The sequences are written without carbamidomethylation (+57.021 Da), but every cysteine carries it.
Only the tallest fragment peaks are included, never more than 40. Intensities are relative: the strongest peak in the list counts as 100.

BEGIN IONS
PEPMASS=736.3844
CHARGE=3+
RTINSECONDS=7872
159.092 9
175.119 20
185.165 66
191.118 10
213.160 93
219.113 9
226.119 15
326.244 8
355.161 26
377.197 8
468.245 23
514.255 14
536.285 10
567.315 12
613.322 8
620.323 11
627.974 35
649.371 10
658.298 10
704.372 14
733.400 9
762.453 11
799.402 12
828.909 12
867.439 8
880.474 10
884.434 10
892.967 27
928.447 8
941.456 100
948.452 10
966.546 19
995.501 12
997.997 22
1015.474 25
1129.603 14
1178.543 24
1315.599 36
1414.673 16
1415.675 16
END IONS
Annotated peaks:
ion	m/z
imm W	159.092
y1	175.119
a2	185.165
b2	213.160
int PQ	226.119
b3	326.244
int PQE	355.161
y3	377.197
int IPQE	468.245
y4	514.255
int PQEIV	567.315
y5	613.322
y15^3+	627.974
y10^2+	658.298
int PQEIVH	704.372
y6	799.402
y13^2+	828.909
y7	928.447
y15^2+	941.456
y16^2+	997.997
y8	1015.474
y9	1178.543
y10	1315.599
y11	1414.673
y11 iso1	1415.675
ID: IVIPQEIVHYSEWVHAMR (prob. 0.99)
Modified residues: none | Chemical formula: C102H155N27O26S | Monoisotopic mass: 2206.1357 Da | Bonds covered: 13 of 17 | Neutral mass: 2206.131 Da

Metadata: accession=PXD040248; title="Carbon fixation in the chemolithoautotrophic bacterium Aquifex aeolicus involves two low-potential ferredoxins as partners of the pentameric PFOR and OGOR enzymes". Taxon: Aquifex aeolicus. Experimental condition: strain: VF5; material: cells; medium: SME mineral medium with thiosulfate under H2/CO2; time: late exponential phase; extract: total protein extract (5% SDS), S-Trap digestion. Peptides were produced with trypsin as the protease. Instrument: Q Exactive (fragmentation by HCD).